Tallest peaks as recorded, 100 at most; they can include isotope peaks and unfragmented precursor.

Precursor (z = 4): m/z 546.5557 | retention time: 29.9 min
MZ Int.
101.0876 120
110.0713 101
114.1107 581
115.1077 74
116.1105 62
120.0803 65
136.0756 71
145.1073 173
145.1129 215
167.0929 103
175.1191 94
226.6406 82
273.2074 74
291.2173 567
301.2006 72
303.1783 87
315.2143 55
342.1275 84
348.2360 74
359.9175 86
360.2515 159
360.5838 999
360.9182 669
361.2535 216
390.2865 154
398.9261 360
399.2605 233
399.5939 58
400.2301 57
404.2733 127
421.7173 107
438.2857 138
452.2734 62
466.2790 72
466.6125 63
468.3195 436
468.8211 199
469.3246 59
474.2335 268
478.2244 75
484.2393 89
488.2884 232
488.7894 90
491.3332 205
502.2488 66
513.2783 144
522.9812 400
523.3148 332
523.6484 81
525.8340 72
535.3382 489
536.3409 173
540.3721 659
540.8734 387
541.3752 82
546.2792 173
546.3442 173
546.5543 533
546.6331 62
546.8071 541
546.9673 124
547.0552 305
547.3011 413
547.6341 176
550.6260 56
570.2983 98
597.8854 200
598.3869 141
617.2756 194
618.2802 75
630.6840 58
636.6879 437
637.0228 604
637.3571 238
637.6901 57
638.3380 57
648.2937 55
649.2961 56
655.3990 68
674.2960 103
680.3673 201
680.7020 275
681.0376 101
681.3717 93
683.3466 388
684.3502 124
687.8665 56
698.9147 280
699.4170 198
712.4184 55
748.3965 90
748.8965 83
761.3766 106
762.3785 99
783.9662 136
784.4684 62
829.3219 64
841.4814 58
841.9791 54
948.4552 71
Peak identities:
- y1 +K(+144.10), 291.2173
- y2 +F, 438.2857
- y3 +P, 535.3382
- y4++ +K(+144.10), 404.2733
- y5++ +K(+144.10), 540.3721
- y5+++, 360.5838
- y6++ +D, 597.8854
- y6+++, 398.9261
- y7++ +D, 655.3990
- y8++ +S, 698.9147
- y8+++, 466.2790
- y10++ +GL, 783.9662
- y10+++, 522.9812
- y11++ +D, 841.4814
- y13+++ +PE, 636.6879
- b3 +(+144.10)-MPE, 502.2488
- b4 +D, 617.2756
- b5 +G, 674.2960
- y1-H2O, 273.2074
- b3-H2O, 484.2393
- prec++++, 546.5543
- immonium F, 120.0803
- tag reporter, 114.1107
- tag reporter, 115.1077
- tag reporter, 116.1105
- y5+++ iso1, 360.9182
- y5+++ iso2, 361.2535
- y6+++ iso1, 399.2605
- y6+++ iso2, 399.5939
- y8+++ iso1, 466.6125
- y10+++ iso1, 523.3148
- y10+++ iso2, 523.6484
- y3 iso1, 536.3409
- y5++ iso1, 540.8734
- y5++ iso2, 541.3752
- prec++++ iso1, 546.8071
- prec++++ iso2, 547.0552
- prec++++ iso3, 547.3011
- y6++ iso1, 598.3869
- b4 iso1, 618.2802
- y13+++ iso1, 637.0228
- y13+++ iso2, 637.3571
- y13+++ iso3, 637.6901
- y8++ iso1, 699.4170
- y10++ iso1, 784.4684
- y11++ iso1, 841.9791
Putative IDs:
1. (+144.10)-MPEDGLSDDK(+144.10)K(+144.10)PFK(+144.10) (very high)
PTMs: an iTRAQ 4-plex tag on the N-terminus, an iTRAQ 4-plex tag on K10, an iTRAQ 4-plex tag on K11 and an iTRAQ 4-plex tag on K14
Elemental formula: C86[13C]12H159N21[15N]4O28S
Calculated mass: 2182.1791 Da
Error: +6.7 ppm
Explained intensity: 64%
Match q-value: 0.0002
Source protein: Caldesmon (CALD1, Q05682)
Neutral mass: 2182.194 Da
Residues the ladder does not order: P2-E3

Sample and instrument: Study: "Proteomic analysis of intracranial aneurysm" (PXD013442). The sample was taken from Homo sapiens. Experimental condition: material: brain vessel tissue; groups in itraq mix: control and three intracranial aneurysm subgroups (pooled). The digestion used trypsin. Spectra from LTQ Orbitrap, fragmentation method HCD.